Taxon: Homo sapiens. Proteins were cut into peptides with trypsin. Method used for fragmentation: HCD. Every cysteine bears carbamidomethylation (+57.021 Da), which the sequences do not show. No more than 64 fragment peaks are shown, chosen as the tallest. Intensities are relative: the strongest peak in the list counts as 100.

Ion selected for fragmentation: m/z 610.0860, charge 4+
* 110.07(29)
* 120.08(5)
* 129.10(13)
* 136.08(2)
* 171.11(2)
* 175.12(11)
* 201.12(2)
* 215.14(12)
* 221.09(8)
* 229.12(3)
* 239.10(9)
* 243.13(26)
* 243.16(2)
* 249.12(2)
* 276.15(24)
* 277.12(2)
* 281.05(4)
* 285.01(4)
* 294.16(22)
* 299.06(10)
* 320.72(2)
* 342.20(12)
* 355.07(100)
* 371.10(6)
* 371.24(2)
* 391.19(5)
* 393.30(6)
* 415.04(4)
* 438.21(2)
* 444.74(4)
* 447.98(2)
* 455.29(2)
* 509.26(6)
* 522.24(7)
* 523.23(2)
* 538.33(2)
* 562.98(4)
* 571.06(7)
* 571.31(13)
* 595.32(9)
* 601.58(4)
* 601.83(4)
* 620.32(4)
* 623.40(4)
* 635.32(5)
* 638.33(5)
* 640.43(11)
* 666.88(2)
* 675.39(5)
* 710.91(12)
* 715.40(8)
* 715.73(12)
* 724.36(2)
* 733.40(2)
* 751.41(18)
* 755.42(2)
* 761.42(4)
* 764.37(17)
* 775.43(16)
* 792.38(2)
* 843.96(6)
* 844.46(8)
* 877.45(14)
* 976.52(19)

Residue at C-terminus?
That is arginine (R).

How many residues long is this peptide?
The peptide has 22 residues.

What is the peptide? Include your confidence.
* GVHGSSLLHEAQFYGLTPLVRR - very strong, 99%

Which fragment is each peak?
110.07	immonium H
276.15	b3-H2O
294.16	b3
751.41	b8
775.43	y13^2
571.31	y20^4 isotope
129.10	a2
710.91	y12^2
640.43	y5
175.12	y1
844.46	y14^2 isotope
715.40	y19^3
571.06	y20^4
843.96	y14^2
509.26	b10^2
638.33	b7
120.08	immonium F
675.39	y11^2
562.98	y14^3
620.32	b7-H2O
444.74	b9^2
623.40	y5-NH3
320.72	y5^2
666.88	y11-NH3^2
136.08	immonium Y
733.40	b8-H2O
438.21	b5
792.38	b15^2
371.24	y6^2